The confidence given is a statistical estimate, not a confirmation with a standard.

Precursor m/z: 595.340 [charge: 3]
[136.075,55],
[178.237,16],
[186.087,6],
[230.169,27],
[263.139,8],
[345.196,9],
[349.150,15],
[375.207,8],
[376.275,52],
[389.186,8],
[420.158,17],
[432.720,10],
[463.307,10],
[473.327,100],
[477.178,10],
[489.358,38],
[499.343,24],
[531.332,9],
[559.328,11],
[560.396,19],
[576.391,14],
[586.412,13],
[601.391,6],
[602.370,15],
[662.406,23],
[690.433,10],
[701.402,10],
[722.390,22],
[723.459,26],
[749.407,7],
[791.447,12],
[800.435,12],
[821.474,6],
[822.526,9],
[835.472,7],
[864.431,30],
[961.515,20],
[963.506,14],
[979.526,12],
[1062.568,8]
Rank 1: (tmt)-N(deam)TLYLQMNSLK(tmt)
Estimated probability: 0.85
Other contenders: (tmt)-N(deam)TIYLQMNSLK(tmt) (0.15)
These differ only by I and L, which have the same mass.
Mods: a TMT 6/10/11-plex tag on the N-terminus, deamidation on N1 and a TMT 6/10/11-plex tag on K11
Formula: C74[13C]8H136N16[15N]2O23S
Calculated monoisotopic mass: 1782.9956 Da
Explained intensity: 36%
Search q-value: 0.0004
Precursor neutral mass: 1782.998 Da
Stretches of unproven order: T2-L3
Peaks accounted for (best match):
[136.075,55] Imm-Y,
[178.237,16] n/a,
[186.087,6] n/a,
[230.169,27] tag ion,
[263.139,8] n/a,
[345.196,9] b1,
[349.150,15] n/a,
[375.207,8] n/a,
[376.275,52] y1,
[389.186,8] n/a,
[420.158,17] n/a,
[432.720,10] n/a,
[463.307,10] n/a,
[473.327,100] n/a,
[477.178,10] n/a,
[489.358,38] y2,
[499.343,24] n/a,
[531.332,9] a3,
[559.328,11] b3,
[560.396,19] n/a,
[576.391,14] y3,
[586.412,13] n/a,
[601.391,6] n/a,
[602.370,15] n/a,
[662.406,23] n/a,
[690.433,10] y4,
[701.402,10] n/a,
[722.390,22] b4,
[723.459,26] n/a,
[749.407,7] n/a,
[791.447,12] n/a,
[800.435,12] n/a,
[821.474,6] y5,
[822.526,9] n/a,
[835.472,7] b5,
[864.431,30] n/a,
[961.515,20] n/a,
[963.506,14] n/a,
[979.526,12] n/a,
[1062.568,8] n/a

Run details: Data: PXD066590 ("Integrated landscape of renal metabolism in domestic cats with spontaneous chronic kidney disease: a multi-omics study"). The sample was taken from Felis catus. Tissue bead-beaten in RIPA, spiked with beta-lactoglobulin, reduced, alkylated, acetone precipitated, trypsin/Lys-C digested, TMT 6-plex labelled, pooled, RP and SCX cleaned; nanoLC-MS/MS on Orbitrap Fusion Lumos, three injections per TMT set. Conditions of this sample: material: kidney cortex. Digestion of the proteins employed trypsin. Analysis was carried out on Orbitrap Fusion Lumos.